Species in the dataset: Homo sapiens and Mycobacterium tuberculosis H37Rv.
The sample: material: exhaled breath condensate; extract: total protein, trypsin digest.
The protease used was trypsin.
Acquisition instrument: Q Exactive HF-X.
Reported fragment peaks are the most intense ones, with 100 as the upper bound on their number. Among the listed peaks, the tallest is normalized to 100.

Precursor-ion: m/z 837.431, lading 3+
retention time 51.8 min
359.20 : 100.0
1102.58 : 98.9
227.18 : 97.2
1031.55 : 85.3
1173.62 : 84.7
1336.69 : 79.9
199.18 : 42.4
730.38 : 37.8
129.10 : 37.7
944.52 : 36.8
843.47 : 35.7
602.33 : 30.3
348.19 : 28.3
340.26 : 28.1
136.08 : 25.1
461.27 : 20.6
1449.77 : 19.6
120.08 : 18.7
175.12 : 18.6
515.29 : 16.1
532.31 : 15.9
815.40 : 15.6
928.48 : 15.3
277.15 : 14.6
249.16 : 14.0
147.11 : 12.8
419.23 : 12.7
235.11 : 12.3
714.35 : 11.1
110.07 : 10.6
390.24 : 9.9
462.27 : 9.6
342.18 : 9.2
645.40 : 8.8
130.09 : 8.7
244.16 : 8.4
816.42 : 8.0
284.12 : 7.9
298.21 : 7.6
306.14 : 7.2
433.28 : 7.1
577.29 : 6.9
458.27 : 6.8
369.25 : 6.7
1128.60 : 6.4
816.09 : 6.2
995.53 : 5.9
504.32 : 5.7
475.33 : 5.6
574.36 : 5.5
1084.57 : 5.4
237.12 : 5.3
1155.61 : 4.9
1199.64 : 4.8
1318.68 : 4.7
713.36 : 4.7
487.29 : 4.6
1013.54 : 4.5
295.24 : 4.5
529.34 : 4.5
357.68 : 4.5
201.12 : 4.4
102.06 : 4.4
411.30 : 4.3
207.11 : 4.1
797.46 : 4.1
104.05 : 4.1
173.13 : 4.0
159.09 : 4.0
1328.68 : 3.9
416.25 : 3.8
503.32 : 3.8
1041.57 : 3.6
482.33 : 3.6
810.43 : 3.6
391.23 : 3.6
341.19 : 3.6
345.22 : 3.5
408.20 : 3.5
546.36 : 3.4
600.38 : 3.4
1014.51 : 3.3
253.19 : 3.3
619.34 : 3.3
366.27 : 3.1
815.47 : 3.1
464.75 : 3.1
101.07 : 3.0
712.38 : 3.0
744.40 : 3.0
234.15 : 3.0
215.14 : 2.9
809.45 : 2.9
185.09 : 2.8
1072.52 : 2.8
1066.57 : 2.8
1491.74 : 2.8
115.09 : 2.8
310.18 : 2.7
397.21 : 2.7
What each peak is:
mz,ion
175.12,y(1)
462.27,y(4)
577.29,y(5)
714.35,y(6)
357.68,y(6) 2+
815.40,y(7)
408.20,y(7) 2+
928.48,y(8)
464.75,y(8) 2+
1041.57,y(9)
1128.60,y(10)
1199.64,y(11)
1328.68,y(12)
1491.74,y(13)
810.43,y(14) 2+
713.36,y(18) 3+
744.40,b(6)
1318.68,b(11)-CH4SO
816.09,prec-CH4SO 3+
102.06,Imm-E
104.05,Imm-M
110.07,Imm-H
136.08,Imm-Y
Candidate: KMLEEIM[Oxidation]KYEASILTHDSSIR - 0.90
Calculated monoisotopic mass: 2509.2556 Da | Share of listed intensity explained: 12% | Bonds covered: 14 of 20 | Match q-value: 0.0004 | Protein match: Fibrinogen gamma chain (FGG, P02679) | Precursor neutral mass: 2509.271 Da